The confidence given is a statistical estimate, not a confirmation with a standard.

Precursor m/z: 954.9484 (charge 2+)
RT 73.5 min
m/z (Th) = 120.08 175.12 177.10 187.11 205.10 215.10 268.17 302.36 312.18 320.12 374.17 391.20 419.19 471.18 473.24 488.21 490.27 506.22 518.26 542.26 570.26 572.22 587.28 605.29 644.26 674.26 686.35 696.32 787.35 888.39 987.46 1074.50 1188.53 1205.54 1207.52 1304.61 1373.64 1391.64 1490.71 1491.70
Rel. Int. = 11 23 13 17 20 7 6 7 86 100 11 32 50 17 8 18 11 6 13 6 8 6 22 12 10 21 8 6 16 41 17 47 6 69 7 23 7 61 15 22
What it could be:
1. GFDVVSVMSVTLSC[+57.0215]DHR	0.99
PTMs: carbamidomethylation on C14 | Calculated monoisotopic mass: 1907.8870 Da | Explained intensity: 87% | Backbone bonds with an ion: 13 of 16 | Protein match: Dlat protein (Dlat, Q99LL2) | Taxon: Mus musculus
Peak identities: 120.08 -> imm(F); 175.12 -> y1; 177.10 -> a2; 187.11 -> int(VS); 205.10 -> b2; 215.10 -> int(DV); 312.18 -> y2; 320.12 -> b3; 391.20 -> a4; 419.19 -> b4; 490.27 -> a5; 518.26 -> b5; 587.28 -> b6-H2O; 605.29 -> b6; 674.26 -> y5; 686.35 -> b7-H2O; 696.32 -> y12^2+; 787.35 -> y6; 888.39 -> y7; 987.46 -> y8; 1074.50 -> y9; 1205.54 -> y10; 1304.61 -> y11; 1373.64 -> y12-H2O; 1391.64 -> y12; 1490.71 -> y13; 1491.70 -> y13 iso1

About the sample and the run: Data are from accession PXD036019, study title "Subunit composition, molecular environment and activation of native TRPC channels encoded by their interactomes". The study covers Mus musculus and Rattus norvegicus. Sample details: material: brain plasma membrane-enriched fraction; genotype: TRPC1 knockout; treatment: affinity purification with anti-TRPC1 antibodies (1A+1B); extract: solubilised in ComplexioLyte CL-91. Proteins were digested with trypsin.